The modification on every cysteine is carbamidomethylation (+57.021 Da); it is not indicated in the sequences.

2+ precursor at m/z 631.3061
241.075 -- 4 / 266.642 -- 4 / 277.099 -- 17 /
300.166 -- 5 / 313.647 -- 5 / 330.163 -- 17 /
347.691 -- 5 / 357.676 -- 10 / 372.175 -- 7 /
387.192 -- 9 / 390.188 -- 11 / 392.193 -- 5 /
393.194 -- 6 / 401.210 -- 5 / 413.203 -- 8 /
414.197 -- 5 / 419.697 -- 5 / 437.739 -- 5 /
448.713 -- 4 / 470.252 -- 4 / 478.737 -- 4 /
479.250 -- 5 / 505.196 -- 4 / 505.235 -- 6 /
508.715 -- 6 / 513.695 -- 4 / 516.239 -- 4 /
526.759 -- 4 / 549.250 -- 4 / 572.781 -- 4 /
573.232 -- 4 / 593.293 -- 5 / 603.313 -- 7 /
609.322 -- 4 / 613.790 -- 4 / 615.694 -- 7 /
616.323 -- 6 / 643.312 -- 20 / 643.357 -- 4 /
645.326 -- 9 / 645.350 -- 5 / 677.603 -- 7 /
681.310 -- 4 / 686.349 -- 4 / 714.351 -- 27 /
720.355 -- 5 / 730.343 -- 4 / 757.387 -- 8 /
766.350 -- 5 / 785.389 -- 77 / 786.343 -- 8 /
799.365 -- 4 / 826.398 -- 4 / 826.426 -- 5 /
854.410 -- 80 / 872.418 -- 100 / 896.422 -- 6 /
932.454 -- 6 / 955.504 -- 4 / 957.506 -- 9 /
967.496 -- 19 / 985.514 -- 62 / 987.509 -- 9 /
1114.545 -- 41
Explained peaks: 277.10 = y2, 313.65 = b5-NH3++, 330.16 = int. SLE, 357.68 = b6++, 372.18 = y3-H2O, 387.19 = b3, 390.19 = y3, 393.19 = b7++, 643.31 = b5, 714.35 = b6, 757.39 = a7, 785.39 = b7, 854.41 = b8-H2O, 872.42 = b8, 957.51 = a9, 967.50 = b9-H2O, 985.51 = b9, 1114.55 = b10
Ranked matches:
1. RTEQQAASLEE: 0.98
Modifications: none
Theoretical neutral mass: 1260.5946 Da
Backbone bonds with an ion: 7 of 10
Order not fixed by the main ion series: R1-E3

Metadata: Sample origin: Caulobacter vibrioides NA1000. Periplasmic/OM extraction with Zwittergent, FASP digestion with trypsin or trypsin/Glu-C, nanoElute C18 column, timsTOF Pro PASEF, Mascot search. The proteins had been digested by trypsin. Instrument of acquisition: timsTOF Pro.